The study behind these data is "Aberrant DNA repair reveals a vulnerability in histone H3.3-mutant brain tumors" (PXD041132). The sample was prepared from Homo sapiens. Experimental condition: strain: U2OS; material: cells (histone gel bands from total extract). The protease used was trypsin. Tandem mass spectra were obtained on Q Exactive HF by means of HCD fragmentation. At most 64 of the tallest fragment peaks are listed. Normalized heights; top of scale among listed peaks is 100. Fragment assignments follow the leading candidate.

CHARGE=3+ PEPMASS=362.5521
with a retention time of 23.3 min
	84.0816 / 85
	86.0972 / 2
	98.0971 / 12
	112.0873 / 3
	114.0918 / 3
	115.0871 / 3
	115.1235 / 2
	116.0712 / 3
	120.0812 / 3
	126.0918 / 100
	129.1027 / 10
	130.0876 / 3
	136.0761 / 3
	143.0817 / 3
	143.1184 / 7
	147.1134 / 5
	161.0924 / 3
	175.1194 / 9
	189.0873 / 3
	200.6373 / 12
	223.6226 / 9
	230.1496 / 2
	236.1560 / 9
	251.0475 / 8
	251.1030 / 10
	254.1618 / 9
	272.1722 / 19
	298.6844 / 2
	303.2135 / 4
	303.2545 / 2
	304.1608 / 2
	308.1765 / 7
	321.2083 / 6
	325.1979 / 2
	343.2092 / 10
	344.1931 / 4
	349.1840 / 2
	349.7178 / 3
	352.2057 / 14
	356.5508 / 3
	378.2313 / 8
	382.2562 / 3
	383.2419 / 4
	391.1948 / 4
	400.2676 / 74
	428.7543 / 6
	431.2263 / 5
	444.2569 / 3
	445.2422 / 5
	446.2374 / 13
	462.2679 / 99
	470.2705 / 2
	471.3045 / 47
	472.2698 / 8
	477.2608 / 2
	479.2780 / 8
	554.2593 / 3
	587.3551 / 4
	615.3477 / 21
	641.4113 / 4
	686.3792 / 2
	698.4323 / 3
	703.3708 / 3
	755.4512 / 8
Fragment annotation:
- 147.1134: y1
- 303.2135: y2
- 400.2676: y3
- 200.6373: y3^2
- 471.3045: y4
- 236.1560: y4^2
- 615.3477: b6
- 308.1765: b6^2
- 686.3792: b7
- 470.2705: b9^2
- 129.1027: y1-H2O
- 130.0876: y1-NH3
- 382.2562: y3-H2O
- 383.2419: y3-NH3
- 587.3551: a6
- 356.5508: precursor-H2O^3
- 325.1979: internal APR
- 84.0816: immonium K-NH3
- 86.0972: immonium L/I
- 112.0873: immonium R-NH3
Match: NISAKTAPRK - 85%; else anything else - 15%
Mods: none; Formula: C46H84N16O14; Theoretical neutral mass: 1084.6353 Da; Precursor mass error: -0.8 ppm; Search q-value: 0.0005; Observed mass: 1084.634 Da; Stretches of unproven order: N1-T6